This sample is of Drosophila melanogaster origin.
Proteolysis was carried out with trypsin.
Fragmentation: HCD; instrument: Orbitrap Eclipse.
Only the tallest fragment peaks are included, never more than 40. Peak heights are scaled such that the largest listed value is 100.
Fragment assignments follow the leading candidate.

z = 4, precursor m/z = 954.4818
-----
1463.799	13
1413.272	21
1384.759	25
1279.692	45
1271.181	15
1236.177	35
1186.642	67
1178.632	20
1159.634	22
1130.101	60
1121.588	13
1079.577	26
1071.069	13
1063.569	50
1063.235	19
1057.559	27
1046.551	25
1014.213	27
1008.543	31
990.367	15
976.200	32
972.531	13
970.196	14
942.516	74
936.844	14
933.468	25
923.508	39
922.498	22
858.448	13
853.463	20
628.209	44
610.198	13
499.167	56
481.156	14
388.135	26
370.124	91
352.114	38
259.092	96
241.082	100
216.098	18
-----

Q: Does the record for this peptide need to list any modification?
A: Yes; cyclisation to pyroglutamate on the N-terminus and carbamidomethylation on C28.

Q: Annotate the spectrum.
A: 216.098 is int. NT, 241.082 is b2, 259.092 is int. EE, 352.114 is b3-H2O, 370.124 is b3, 388.135 is int. EEE, 481.156 is b4-H2O, 499.167 is b4, 610.198 is b5-H2O, 628.209 is b5, 853.463 is y22 3+, 858.448 is y14 2+, 922.498 is y15 2+, 923.508 is y24 3+, 933.468 is y7, 942.516 is y25 3+, 976.200 is y26 3+, 990.367 is b8, 1014.213 is y27 3+, 1046.551 is y8, 1063.235 is y28 3+, 1063.569 is y28 3+ iso1, 1071.069 is y18-NH3 2+, 1079.577 is y18 2+, 1121.588 is y19-NH3 2+, 1130.101 is y19 2+, 1159.634 is y9, 1186.642 is y20 2+, 1236.177 is y21 2+, 1271.181 is y22-NH3 2+, 1279.692 is y22 2+, 1384.759 is y24 2+, 1413.272 is y25 2+, 1463.799 is y26 2+

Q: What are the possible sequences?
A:
#1 (-17.03)-QEEEEFNTGPLSVLTQSVKNNTQVLINC(+57.02)RNNKK | 99%

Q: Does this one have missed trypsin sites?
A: The sequence shows 3: after K19, R29 and K32.

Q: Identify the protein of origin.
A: Probable small nuclear ribonucleoprotein Sm D2 (SmD2, Q9VI10), residues 18 to 50.

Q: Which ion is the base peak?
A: The ion observed at m/z 241.082 is b2. It represents the first 2 residues (QE), charge 1+.